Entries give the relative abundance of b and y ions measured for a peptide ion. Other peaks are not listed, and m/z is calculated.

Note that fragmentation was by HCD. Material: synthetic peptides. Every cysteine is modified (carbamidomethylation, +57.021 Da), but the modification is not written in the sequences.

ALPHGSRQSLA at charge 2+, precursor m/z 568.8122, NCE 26
mz[185.128]=3 "b2"
mz[203.139]=1 "y2"
mz[282.181]=1 "b3"
mz[418.230]=1 "y4"
mz[419.240]=2 "b4"
mz[424.230]=1 "b8²⁺"
mz[428.225]=7 "y8²⁺"
mz[467.746]=21 "b9²⁺"
mz[476.262]=1 "b5"
mz[476.752]=100 "y9²⁺"
mz[524.288]=6 "b10²⁺"
mz[533.294]=3 "y10²⁺"
mz[574.331]=1 "y5"
mz[661.363]=1 "y6"
mz[718.384]=11 "y7"
mz[719.395]=2 "b7"
mz[855.443]=5 "y8"
mz[934.485]=1 "b9"
mz[952.496]=10 "y9"

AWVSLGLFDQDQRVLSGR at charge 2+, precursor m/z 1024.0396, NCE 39
mz[175.119]=24 "y1"
mz[232.140]=5 "y2"
mz[258.124]=100 "b2"
mz[319.172]=9 "y3"
mz[357.192]=12 "b3"
mz[432.257]=15 "y4"
mz[444.224]=8 "b4"
mz[529.789]=42 "y9²⁺"
mz[531.325]=13 "y5"
mz[614.330]=5 "b6"
mz[802.431]=3 "y14²⁺"
mz[815.485]=22 "y7"
mz[845.947]=5 "y15²⁺"
mz[895.481]=7 "y16²⁺"
mz[1058.570]=8 "y9"
mz[1490.771]=4 "y13"

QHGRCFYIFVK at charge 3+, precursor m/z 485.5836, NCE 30
mz[147.113]=100 "y1"
mz[197.128]=3 "y3²⁺"
mz[246.181]=34 "y2"
mz[266.125]=7 "b2"
mz[393.250]=22 "y3"
mz[475.208]=18 "b7²⁺"
mz[506.334]=22 "y4"
mz[531.751]=13 "b8²⁺"
mz[566.802]=4 "y8²⁺"
mz[595.313]=73 "y9²⁺"
mz[605.285]=8 "b9²⁺"
mz[654.819]=4 "b10²⁺"
mz[663.842]=20 "y10²⁺"
mz[669.397]=16 "y5"
mz[816.465]=4 "y6"
mz[949.410]=4 "b7"

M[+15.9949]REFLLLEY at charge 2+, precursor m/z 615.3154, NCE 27
mz[182.081]=30 "y1"
mz[304.144]=1 "b2"
mz[311.124]=13 "y2"
mz[347.173]=5 "b5²⁺"
mz[403.715]=17 "b6²⁺"
mz[424.208]=6 "y3"
mz[433.186]=1 "b3"
mz[460.257]=14 "b7²⁺"
mz[524.778]=5 "b8²⁺"
mz[537.292]=1 "y4"
mz[580.255]=4 "b4"
mz[693.339]=31 "b5"
mz[806.423]=100 "b6"
mz[919.507]=77 "b7"
mz[1048.550]=34 "b8"

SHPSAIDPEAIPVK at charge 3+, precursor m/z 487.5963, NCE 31
mz[147.113]=29 "y1"
mz[225.098]=33 "b2"
mz[246.181]=6 "y2"
mz[297.156]=2 "b6²⁺"
mz[322.151]=3 "b3"
mz[343.234]=70 "y3"
mz[354.669]=4 "b7²⁺"
mz[377.229]=100 "y7²⁺"
mz[403.196]=4 "b8²⁺"
mz[409.183]=4 "b4"
mz[434.742]=9 "y8²⁺"
mz[456.318]=9 "y4"
mz[480.220]=52 "b5"
mz[491.284]=9 "y9²⁺"
mz[527.355]=27 "y5"
mz[593.304]=23 "b6"
mz[656.398]=19 "y6"
mz[708.331]=40 "b7"
mz[753.451]=37 "y7"
mz[868.477]=6 "y8"
mz[1005.464]=2 "b10"

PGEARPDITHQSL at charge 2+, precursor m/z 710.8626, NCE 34
mz[110.071]=100 "H immonium"
mz[132.102]=18 "y1"
mz[155.081]=7 "b2"
mz[219.134]=7 "y2"
mz[284.124]=10 "b3"
mz[347.193]=13 "y3"
mz[355.161]=4 "b4"
mz[362.175]=4 "b7²⁺"
mz[418.717]=4 "b8²⁺"
mz[469.241]=14 "b9²⁺"
mz[484.251]=18 "y4"
mz[511.262]=26 "b5"
mz[537.770]=68 "b10²⁺"
mz[569.304]=4 "y10²⁺"
mz[585.299]=5 "y5"
mz[601.799]=92 "b11²⁺"
mz[645.315]=38 "b12²⁺"
mz[662.336]=3 "y12²⁺"
mz[698.383]=3 "y6"
mz[723.342]=76 "b7"
mz[836.426]=31 "b8"
mz[910.463]=10 "y8"
mz[937.474]=78 "b9"
mz[1074.533]=67 "b10"
mz[1137.601]=4 "y10"
mz[1323.665]=5 "y12"

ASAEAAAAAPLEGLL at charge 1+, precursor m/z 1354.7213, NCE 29
mz[132.102]=1 "y1"
mz[159.076]=1 "b2"
mz[230.114]=1 "b3"
mz[245.186]=1 "y2"
mz[302.207]=1 "y3"
mz[359.156]=4 "b4"
mz[430.193]=9 "b5"
mz[431.250]=5 "y4"
mz[501.230]=17 "b6"
mz[544.334]=1 "y5"
mz[572.267]=32 "b7"
mz[641.387]=100 "y6"
mz[643.305]=51 "b8"
mz[712.424]=24 "y7"
mz[714.342]=26 "b9"
mz[783.461]=2 "y8"
mz[811.394]=2 "b10"
mz[854.498]=1 "y9"
mz[924.479]=1 "b11"
mz[925.535]=1 "y10"
mz[996.572]=1 "y11"
mz[1053.521]=2 "b12"
mz[1110.543]=2 "b13"
mz[1223.627]=2 "b14"

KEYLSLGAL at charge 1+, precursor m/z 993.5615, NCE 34
mz[132.102]=7 "y1"
mz[203.139]=7 "y2"
mz[258.145]=93 "b2"
mz[260.160]=11 "y3"
mz[373.245]=11 "y4"
mz[421.208]=65 "b3"
mz[460.277]=9 "y5"
mz[534.292]=100 "b4"
mz[621.324]=73 "b5"
mz[734.408]=63 "b6"
mz[736.424]=5 "y7"
mz[791.430]=28 "b7"
mz[862.467]=51 "b8"

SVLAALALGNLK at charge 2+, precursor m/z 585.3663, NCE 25
mz[147.113]=6 "y1"
mz[187.108]=84 "b2"
mz[260.197]=6 "y2"
mz[300.192]=66 "b3"
mz[308.195]=1 "y6²⁺"
mz[364.737]=1 "y7²⁺"
mz[371.229]=38 "b4"
mz[374.240]=14 "y3"
mz[400.255]=4 "y8²⁺"
mz[431.261]=61 "y4"
mz[435.774]=1 "y9²⁺"
mz[442.266]=31 "b5"
mz[492.316]=33 "y10²⁺"
mz[541.850]=1 "y11²⁺"
mz[544.345]=50 "y5"
mz[555.350]=15 "b6"
mz[615.382]=95 "y6"
mz[626.387]=15 "b7"
mz[728.466]=75 "y7"
mz[739.471]=4 "b8"
mz[796.493]=2 "b9"
mz[799.504]=100 "y8"
mz[870.541]=87 "y9"
mz[910.536]=1 "b10"
mz[983.625]=66 "y10"
mz[1023.620]=3 "b11"

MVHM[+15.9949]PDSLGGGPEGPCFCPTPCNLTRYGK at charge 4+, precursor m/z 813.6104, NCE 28
mz[147.113]=14 "y1"
mz[204.134]=8 "y2"
mz[364.149]=6 "b6²⁺"
mz[367.198]=10 "y3"
mz[368.175]=17 "b3"
mz[407.665]=11 "b7²⁺"
mz[515.211]=46 "b4"
mz[549.739]=8 "b11²⁺"
mz[554.782]=43 "y9²⁺"
mz[605.306]=5 "y10²⁺"
mz[643.292]=14 "y16³⁺"
mz[653.832]=31 "y11²⁺"
mz[662.787]=7 "b13²⁺"
mz[691.297]=9 "b14²⁺"
mz[718.657]=40 "y18³⁺"
mz[727.290]=9 "b6"
mz[733.848]=31 "y12²⁺"
mz[737.430]=7 "y6"
mz[737.664]=9 "y19³⁺"
mz[807.382]=37 "y13²⁺"
mz[851.473]=14 "y7"
mz[887.397]=34 "y14²⁺"
mz[927.406]=30 "b8"
mz[935.923]=98 "y15²⁺"
mz[964.434]=100 "y16²⁺"
mz[984.428]=12 "b9"
mz[1011.504]=16 "y8"
mz[1028.956]=18 "y17²⁺"
mz[1041.449]=20 "b10"
mz[1077.482]=35 "y18²⁺"
mz[1098.471]=43 "b11"
mz[1105.993]=9 "y19²⁺"
mz[1108.557]=72 "y9"
mz[1134.503]=17 "y20²⁺"
mz[1163.014]=27 "y21²⁺"
mz[1306.657]=35 "y11"
mz[1466.688]=9 "y12"